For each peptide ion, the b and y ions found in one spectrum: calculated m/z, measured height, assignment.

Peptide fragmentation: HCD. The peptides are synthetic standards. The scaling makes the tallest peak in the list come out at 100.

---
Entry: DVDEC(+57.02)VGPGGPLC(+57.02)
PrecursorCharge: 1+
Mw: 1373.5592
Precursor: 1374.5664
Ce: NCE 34
productMz: [179.048,215.103,292.133,330.130,389.185,446.207,459.172,503.228,600.281,619.203,657.302,718.271,756.371,775.293,916.402,986.388]
i: [14,4,5,6,45,19,7,6,100,7,95,3,8,3,1,2]
annotation: ["y1","b2","y2","b3","y3","y4","b4","y5","y6","b5","y7","b6","y8","b7","y9","b10"]

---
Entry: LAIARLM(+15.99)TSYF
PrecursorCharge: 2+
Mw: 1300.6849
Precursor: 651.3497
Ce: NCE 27
productMz: [166.086,185.128,298.213,329.150,369.250,393.239,416.182,443.763,487.279,517.229,525.351,559.289,568.810,638.435,785.470,886.518,933.450,973.550,1004.487,1117.571,1136.613,1188.608]
i: [60,61,13,88,4,9,5,8,20,6,15,8,7,8,39,28,7,100,32,37,52,13]
annotation: ["y1","b2","b3","y2","b4","b7^2","y3","b8^2","b9^2","y4","b5","y9^2","b10^2","b6","b7","b8","y7","b9","y8","y9","b10","y10"]

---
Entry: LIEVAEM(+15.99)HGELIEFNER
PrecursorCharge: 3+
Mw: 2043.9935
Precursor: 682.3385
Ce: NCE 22
productMz: [227.175,356.218,455.286,563.266,565.273,619.808,622.307,676.350,694.315,695.825,740.871,760.346,795.865,807.400,845.399,909.920,920.484,966.462,1106.548,1125.525,1238.609]
i: [17,7,2,3,4,3,1,5,7,3,2,5,23,4,25,100,2,7,1,2,2]
annotation: ["b2","b3","b4","b10^2","y4","b11^2","y10^2","b12^2","y5","y11^2","b13^2","y12^2","y13^2","y6","y14^2","y15^2","y7","y16^2","y9","b10","b11"]

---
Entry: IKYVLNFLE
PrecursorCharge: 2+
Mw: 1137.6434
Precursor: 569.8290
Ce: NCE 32
productMz: [148.060,242.186,261.145,366.226,405.250,408.213,439.760,504.318,522.256,617.402,635.340,731.445,734.408,878.513,991.598,1025.567]
i: [100,20,57,4,18,6,6,24,4,19,3,41,5,86,9,7]
annotation: ["y1","b2","y2","b6^2","b3","y3","b7^2","b4","y4","b5","y5","b6","y6","b7","b8","y8"]

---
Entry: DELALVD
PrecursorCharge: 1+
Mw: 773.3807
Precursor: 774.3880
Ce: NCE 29
productMz: [233.113,245.077,346.197,358.161,417.234,429.198,542.282,641.350]
i: [7,11,6,44,5,100,82,31]
annotation: ["y2","b2","y3","b3","y4","b4","b5","b6"]